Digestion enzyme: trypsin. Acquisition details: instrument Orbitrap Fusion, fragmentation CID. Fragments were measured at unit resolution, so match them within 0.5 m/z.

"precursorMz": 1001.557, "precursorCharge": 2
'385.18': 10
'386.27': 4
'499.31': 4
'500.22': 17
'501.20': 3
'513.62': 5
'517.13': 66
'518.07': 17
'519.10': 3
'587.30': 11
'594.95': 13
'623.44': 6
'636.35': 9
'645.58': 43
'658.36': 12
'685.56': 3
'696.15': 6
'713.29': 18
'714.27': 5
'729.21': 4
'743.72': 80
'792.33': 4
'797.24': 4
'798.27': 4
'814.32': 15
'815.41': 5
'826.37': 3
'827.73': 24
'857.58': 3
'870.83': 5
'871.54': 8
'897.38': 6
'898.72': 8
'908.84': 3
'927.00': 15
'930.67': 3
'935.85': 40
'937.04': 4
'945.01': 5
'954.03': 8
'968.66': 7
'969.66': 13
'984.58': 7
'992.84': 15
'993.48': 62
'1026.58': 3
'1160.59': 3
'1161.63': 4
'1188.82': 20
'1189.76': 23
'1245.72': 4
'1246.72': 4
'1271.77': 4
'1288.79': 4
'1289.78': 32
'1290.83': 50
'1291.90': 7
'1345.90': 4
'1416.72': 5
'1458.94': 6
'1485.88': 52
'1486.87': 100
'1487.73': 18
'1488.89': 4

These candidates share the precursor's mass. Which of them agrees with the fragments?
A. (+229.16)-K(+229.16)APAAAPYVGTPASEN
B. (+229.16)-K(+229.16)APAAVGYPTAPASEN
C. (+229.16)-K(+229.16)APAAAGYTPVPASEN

C; (+229.16)-K(+229.16)APAAAGYTPVPASEN.

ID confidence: almost certain
Peak identities:
499.31,y5-H2O
500.22,y5-NH3
501.20,y5-NH3 isotope
517.13,y5
518.07,y5 isotope
587.30,b1
594.95,b8++
645.58,b9++
658.36,b2
713.29,y7
714.27,y7 isotope
743.72,b11++
797.24,y8-NH3
814.32,y8
815.41,y8 isotope
826.37,b4
827.73,b13++
897.38,b5
935.85,b15++
968.66,b6
992.84,precursor-H2O++
993.48,precursor-NH3++
1160.59,a8
1188.82,b8
1271.77,b9-H2O
1289.78,b9
1485.88,b11